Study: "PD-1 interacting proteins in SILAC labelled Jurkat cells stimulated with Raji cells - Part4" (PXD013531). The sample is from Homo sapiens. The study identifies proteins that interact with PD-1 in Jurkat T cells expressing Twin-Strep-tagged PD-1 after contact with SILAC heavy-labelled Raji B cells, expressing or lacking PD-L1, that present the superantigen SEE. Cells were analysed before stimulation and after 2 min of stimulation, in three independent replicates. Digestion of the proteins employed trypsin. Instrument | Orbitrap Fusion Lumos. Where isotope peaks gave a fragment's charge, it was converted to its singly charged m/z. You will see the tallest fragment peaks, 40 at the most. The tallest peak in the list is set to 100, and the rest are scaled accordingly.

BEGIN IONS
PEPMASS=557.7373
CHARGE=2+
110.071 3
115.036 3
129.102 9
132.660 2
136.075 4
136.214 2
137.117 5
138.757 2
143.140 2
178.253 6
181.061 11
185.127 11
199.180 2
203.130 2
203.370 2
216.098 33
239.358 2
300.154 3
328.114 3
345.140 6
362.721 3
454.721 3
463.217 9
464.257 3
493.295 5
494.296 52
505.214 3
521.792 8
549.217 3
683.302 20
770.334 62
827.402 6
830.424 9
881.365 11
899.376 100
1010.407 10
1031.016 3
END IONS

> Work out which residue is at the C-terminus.
Arginine, written R.

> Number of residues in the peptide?
The peptide is 9 residues long.

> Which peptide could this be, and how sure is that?
SQESGYYDR[+10.0083]
Certainty: 99%

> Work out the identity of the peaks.
y(1) (185.13) | y(2) (300.15) | y(3) (463.22) | y(5) (683.30) | y(6) (770.33) | y(7) (899.38) | b(2) (216.10) | b(3) (345.14) | y(7)-H2O (881.37) | y(8)-NH3 (1010.41) | y(8)-H2O^2 (505.21) | b(3)-NH3 (328.11) | imm Y (136.08)

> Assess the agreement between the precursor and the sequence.
Computed m/z 557.7374, giving -0.2 ppm error.

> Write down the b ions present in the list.
b2 and b3.

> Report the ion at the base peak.
Ion y(7) is the peak at m/z 899.376: the last 7 residues (ESGYYDR), charge 1+.

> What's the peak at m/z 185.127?
Ion y(1) is the peak at m/z 185.127: the last residue (R), charge 1+.